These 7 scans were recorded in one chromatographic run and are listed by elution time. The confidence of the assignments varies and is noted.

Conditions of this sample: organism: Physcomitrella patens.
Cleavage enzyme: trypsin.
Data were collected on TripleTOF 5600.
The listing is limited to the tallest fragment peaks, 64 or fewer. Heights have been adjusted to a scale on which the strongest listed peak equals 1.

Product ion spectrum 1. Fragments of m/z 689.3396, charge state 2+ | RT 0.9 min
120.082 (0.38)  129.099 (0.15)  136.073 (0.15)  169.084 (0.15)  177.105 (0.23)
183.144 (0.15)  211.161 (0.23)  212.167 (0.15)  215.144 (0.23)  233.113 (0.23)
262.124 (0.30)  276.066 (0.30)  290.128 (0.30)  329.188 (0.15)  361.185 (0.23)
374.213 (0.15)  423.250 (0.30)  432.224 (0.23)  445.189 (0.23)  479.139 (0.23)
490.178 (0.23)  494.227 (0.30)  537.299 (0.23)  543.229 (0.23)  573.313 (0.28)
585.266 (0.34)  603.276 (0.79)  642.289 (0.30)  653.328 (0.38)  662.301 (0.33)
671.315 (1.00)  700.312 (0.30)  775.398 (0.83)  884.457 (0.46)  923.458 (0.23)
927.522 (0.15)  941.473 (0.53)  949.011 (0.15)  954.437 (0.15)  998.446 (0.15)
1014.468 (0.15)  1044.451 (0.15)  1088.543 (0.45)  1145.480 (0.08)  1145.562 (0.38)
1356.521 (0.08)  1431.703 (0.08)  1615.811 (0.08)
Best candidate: TLC[Carbamidomethyl]DLPIAGFGVD
Estimated confidence: highly likely, 85%
Close rivals: none of these (less likely, 15%)
Peaks accounted for: [(233.113, "y2"), (494.227, "y5"), (775.398, "y8"), (603.276, "b5"), (884.457, "b8"), (941.473, "b9"), (1088.543, "b10"), (1145.562, "b11"), (585.266, "b5-H2O"), (923.458, "b9-H2O"), (361.185, "int(GFGV)"), (120.082, "immonium F")]

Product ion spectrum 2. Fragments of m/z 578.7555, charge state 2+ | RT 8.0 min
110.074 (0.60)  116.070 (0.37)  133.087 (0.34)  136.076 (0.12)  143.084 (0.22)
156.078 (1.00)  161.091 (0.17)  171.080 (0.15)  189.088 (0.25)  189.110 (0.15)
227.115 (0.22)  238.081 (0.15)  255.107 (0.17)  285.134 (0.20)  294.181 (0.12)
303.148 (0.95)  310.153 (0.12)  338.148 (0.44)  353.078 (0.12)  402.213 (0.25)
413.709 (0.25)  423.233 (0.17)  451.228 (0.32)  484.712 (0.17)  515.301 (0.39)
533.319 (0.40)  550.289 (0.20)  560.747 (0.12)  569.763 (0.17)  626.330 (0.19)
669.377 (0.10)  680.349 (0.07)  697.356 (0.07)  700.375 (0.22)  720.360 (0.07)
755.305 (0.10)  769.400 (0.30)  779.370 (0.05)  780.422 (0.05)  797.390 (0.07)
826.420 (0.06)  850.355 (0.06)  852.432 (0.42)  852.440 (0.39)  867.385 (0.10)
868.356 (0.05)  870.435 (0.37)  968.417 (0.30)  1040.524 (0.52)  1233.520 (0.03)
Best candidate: STTS[Phospho]GQLVFH
Estimated confidence: almost certain, 98%
Close rivals: none close
Peaks accounted for: [(156.078, "y1"), (303.148, "y2"), (402.213, "y3"), (515.301, "y4"), (700.375, "y6"), (867.385, "y7"), (968.417, "y8"), (484.712, "y8++"), (189.088, "b2"), (755.305, "b7"), (285.134, "y2-H2O"), (626.330, "y5-NH3"), (769.400, "y7-H3PO4"), (850.355, "y7-NH3"), (870.435, "y8-H3PO4"), (171.080, "b2-H2O"), (161.091, "a2"), (569.763, "prec-H2O++"), (110.074, "immonium H")]

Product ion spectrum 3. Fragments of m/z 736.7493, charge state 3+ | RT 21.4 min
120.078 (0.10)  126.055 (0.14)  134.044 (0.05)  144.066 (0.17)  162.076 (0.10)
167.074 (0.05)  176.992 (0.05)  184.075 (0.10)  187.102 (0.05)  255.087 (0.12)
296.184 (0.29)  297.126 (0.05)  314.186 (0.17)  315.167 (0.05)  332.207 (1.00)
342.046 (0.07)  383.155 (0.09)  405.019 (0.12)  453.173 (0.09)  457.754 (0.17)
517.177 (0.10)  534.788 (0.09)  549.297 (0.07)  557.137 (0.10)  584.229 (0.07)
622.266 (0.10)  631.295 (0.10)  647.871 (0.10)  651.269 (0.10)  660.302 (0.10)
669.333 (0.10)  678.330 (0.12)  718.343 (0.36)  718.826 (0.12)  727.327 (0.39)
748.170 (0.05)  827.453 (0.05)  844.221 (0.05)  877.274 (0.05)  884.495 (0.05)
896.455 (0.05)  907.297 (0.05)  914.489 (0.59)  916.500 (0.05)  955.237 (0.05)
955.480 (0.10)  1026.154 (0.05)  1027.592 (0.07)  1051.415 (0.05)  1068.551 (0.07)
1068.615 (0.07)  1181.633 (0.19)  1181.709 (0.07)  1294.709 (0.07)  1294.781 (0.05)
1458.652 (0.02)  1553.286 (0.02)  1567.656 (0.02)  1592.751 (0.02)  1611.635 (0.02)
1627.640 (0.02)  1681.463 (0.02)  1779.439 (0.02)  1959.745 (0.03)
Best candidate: AGPVQLPYELLIPTSGPGLTGK
Estimated confidence: about even, 55%
Close rivals: none of these (about even, 45%)
Peaks accounted for: [(914.489, "y10"), (457.754, "y10++"), (1027.592, "y11"), (955.480, "b9"), (1068.551, "b10"), (1181.633, "b11"), (1294.709, "b12"), (549.297, "b6-NH3")]

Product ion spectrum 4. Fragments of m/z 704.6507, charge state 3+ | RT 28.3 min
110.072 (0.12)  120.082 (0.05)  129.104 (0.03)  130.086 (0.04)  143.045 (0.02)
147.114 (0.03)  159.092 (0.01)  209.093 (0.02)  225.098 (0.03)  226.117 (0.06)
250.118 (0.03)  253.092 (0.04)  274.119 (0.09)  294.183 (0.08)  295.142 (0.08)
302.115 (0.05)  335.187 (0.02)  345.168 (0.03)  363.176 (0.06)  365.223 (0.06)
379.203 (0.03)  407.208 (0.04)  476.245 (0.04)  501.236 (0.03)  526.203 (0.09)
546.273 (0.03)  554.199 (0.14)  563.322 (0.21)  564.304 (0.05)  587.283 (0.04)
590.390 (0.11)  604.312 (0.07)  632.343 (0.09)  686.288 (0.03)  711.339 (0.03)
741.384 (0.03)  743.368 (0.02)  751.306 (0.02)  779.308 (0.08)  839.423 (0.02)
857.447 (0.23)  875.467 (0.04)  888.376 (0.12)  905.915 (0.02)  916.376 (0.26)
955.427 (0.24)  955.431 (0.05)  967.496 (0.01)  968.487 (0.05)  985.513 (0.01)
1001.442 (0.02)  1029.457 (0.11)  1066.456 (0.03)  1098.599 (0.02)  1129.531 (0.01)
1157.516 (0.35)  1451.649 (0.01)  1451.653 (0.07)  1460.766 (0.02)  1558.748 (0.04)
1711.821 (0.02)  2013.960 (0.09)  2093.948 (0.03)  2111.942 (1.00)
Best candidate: DWDHPQHLQPQS[Phospho]PTAFK
Estimated confidence: almost certain, 99%
Close rivals: none close
Peaks accounted for: [(147.114, "y1"), (294.183, "y2"), (365.223, "y3"), (563.322, "y5"), (955.427, "y8"), (1558.748, "y13"), (905.915, "y15++"), (302.115, "b2"), (554.199, "b4"), (779.308, "b6"), (916.376, "b7"), (1029.457, "b8"), (1157.516, "b9"), (129.104, "y1-H2O"), (130.086, "y1-NH3"), (632.343, "y6-H3PO4"), (857.447, "y8-H3PO4"), (985.513, "y9-H3PO4"), (1066.456, "y9-NH3"), (1098.599, "y10-H3PO4"), (1460.766, "y13-H3PO4"), (1451.649, "b12-H3PO4"), (274.119, "a2"), (526.203, "a4"), (888.376, "a7"), (2111.942, "prec"), (225.098, "int(DH-CO)"), (253.092, "int(DH)"), (363.176, "int(HPQ)"), (110.072, "immonium H"), (120.082, "immonium F"), (159.092, "immonium W")]

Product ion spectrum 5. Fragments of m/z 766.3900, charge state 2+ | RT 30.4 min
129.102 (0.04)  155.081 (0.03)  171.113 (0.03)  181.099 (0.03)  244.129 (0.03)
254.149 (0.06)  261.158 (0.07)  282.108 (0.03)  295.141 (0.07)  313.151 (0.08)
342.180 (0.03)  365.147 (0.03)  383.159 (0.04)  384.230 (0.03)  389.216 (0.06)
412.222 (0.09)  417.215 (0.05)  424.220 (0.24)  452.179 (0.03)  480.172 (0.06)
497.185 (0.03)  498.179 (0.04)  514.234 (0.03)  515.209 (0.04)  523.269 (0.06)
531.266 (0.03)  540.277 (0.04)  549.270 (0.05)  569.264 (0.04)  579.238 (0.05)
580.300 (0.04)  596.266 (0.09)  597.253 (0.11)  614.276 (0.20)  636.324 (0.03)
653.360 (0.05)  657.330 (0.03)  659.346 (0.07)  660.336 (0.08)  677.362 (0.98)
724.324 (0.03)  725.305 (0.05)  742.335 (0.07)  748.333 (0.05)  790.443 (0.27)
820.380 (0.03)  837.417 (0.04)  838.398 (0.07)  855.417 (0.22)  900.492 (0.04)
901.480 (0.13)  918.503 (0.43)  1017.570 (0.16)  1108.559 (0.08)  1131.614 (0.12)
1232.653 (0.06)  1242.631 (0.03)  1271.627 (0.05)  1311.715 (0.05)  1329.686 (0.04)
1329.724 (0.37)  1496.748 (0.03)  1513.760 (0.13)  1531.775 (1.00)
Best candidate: DSPTNVQLPGVYNK
Estimated confidence: almost certain, 99%
Close rivals: none close
Peaks accounted for: [(261.158, "y2"), (424.220, "y3"), (580.300, "y5"), (677.362, "y6"), (790.443, "y7"), (918.503, "y8"), (1017.570, "y9"), (1131.614, "y10"), (1232.653, "y11"), (1329.724, "y12"), (515.209, "b5"), (614.276, "b6"), (742.335, "b7"), (855.417, "b8"), (1108.559, "b11"), (1271.627, "b12"), (129.102, "y1-H2O"), (244.129, "y2-NH3"), (660.336, "y6-NH3"), (901.480, "y8-NH3"), (1311.715, "y12-H2O"), (282.108, "b3-H2O"), (383.159, "b4-H2O"), (498.179, "b5-NH3"), (596.266, "b6-H2O"), (597.253, "b6-NH3"), (724.324, "b7-H2O"), (725.305, "b7-NH3"), (837.417, "b8-H2O"), (838.398, "b8-NH3"), (1531.775, "prec"), (155.081, "int(PG)"), (254.149, "int(PGV)"), (295.141, "int(PTN-H2O)"), (313.151, "int(PTN)"), (417.215, "int(PGVY)"), (540.277, "int(PTNVQ)"), (653.360, "int(PTNVQL)")]

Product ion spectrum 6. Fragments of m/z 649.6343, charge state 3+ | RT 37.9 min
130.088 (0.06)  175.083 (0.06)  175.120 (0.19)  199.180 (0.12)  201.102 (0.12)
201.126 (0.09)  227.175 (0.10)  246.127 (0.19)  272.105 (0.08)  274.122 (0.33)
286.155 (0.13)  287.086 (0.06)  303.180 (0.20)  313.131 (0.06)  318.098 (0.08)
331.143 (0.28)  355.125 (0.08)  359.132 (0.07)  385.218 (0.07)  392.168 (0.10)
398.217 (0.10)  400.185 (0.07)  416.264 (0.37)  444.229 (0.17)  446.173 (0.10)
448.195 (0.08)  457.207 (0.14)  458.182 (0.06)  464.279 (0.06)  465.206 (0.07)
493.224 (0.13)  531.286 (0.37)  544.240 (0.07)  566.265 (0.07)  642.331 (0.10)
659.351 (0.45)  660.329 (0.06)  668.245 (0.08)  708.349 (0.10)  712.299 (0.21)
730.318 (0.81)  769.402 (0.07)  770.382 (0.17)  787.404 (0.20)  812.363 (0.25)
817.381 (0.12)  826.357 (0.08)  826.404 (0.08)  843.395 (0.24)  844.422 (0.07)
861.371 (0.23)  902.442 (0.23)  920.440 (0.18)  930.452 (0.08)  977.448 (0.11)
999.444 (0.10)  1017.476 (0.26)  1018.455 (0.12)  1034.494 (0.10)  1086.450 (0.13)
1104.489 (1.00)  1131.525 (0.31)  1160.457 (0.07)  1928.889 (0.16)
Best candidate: W[Oxidation]AGLGNDISDDQQDIQR
Estimated confidence: more likely than not, 70%
Close rivals: none of these (less likely, 30%)
Peaks accounted for: [(175.120, "y1"), (303.180, "y2"), (416.264, "y3"), (531.286, "y4"), (659.351, "y5"), (787.404, "y6"), (902.442, "y7"), (1017.476, "y8"), (1104.489, "y9"), (274.122, "b2"), (331.143, "b3"), (444.229, "b4"), (730.318, "b7"), (843.395, "b8"), (930.452, "b9"), (286.155, "y2-NH3"), (642.331, "y5-NH3"), (769.402, "y6-H2O"), (770.382, "y6-NH3"), (999.444, "y8-H2O"), (544.240, "y9-NH3++"), (313.131, "b3-H2O"), (712.299, "b7-H2O"), (826.357, "b8-NH3"), (175.083, "a1"), (246.127, "a2"), (201.126, "int(IS)"), (400.185, "int(LGND)")]

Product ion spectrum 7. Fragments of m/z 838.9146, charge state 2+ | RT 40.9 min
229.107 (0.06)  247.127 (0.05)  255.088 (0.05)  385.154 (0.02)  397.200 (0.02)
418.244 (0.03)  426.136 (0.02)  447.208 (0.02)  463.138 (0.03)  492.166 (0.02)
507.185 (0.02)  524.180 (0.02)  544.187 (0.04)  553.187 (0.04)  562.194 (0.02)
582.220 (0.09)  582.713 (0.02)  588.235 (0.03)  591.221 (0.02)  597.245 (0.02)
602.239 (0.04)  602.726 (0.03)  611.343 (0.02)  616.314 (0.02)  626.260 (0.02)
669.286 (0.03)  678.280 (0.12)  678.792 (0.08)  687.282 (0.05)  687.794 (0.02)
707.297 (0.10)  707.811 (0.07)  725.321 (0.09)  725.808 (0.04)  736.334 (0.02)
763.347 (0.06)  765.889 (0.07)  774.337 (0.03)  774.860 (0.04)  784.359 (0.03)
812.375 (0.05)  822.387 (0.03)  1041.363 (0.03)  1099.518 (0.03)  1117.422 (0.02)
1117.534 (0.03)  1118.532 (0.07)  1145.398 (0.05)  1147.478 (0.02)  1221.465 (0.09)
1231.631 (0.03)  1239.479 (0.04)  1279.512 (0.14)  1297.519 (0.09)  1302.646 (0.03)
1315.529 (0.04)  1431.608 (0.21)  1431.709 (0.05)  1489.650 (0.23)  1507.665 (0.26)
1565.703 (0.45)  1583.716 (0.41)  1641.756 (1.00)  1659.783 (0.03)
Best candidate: VLTPAEIDDYLAEVE
Estimated confidence: about even, 60%
Close rivals: none of these (about even, 40%)
Peaks accounted for: [(247.127, "y2"), (447.208, "y4"), (611.343, "b6"), (1117.534, "b10"), (1099.518, "b10-H2O")]